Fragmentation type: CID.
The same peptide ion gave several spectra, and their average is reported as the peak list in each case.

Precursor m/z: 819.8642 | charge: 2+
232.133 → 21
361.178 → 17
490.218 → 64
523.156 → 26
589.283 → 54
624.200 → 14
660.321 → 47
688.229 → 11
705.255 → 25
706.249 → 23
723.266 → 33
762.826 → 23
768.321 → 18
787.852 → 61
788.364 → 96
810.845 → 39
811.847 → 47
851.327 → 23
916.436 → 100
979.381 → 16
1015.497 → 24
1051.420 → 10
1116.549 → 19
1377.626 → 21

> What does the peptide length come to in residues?
The peptide has 15 residues.

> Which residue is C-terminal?
Arginine (R)

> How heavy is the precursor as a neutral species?
Multiplying (m/z − 1.00728) by 2 gives a neutral mass of 1637.714 Da.

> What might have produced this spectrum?
- NM[Oxidation]GGM[Oxidation]TVQQAVEEGR: 99%

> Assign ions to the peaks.
m/z 916.436: y8
m/z 788.364: y7
m/z 490.218: y4
m/z 787.852: precursor-CH4SO 2+
m/z 589.283: y5
m/z 660.321: y6
m/z 810.845: precursor-H2O 2+
m/z 723.266: b7
m/z 523.156: b5
m/z 705.255: b7-H2O
m/z 1015.497: y9
m/z 762.826: y14 2+
m/z 851.327: b8
m/z 706.249: b7-NH3
m/z 1377.626: y13
m/z 232.133: y2
m/z 1116.549: y10
m/z 361.178: y3
m/z 979.381: b9
m/z 624.200: b6

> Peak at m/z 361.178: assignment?
The peak at m/z 361.178 is y3: the last 3 residues (EGR), charge 1+.

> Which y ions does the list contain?
y2, y3, y4, y5, y6, y7, y8, y9, y10, y13 and y14.

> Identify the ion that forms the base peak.
For m/z 916.436, the assignment is y8: the last 8 residues (QQAVEEGR), charge 1+.